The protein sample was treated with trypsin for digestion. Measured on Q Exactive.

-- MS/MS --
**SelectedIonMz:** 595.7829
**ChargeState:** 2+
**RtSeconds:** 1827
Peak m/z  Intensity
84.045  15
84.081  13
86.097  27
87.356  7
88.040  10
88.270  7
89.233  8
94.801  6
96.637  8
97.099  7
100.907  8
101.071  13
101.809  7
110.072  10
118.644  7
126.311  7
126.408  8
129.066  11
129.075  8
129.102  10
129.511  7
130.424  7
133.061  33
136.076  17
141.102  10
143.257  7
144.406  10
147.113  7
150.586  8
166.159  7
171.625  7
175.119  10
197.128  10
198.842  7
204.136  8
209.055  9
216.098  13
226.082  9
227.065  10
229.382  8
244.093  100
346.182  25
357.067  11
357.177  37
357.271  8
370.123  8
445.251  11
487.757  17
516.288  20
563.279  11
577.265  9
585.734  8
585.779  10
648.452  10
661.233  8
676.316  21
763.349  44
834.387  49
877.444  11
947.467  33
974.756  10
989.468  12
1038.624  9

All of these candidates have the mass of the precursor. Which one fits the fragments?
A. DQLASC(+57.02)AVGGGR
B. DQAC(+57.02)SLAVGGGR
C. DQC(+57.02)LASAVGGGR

DQLASC(+57.02)AVGGGR, candidate A. b and y ions that find a matching peak: 10 for A, 6 for B and 6 for C.

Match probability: 99%
Assigned peaks:
84.045  Q-NH3 immonium
86.097  L/I immonium
88.040  a1
101.071  Q immonium
175.119  y1
216.098  a2
226.082  b2-H2O
227.065  b2-NH3
244.093  b2
346.182  y4
357.177  b3
445.251  y5
516.288  y6
676.316  y7
763.349  y8
834.387  y9
947.467  y10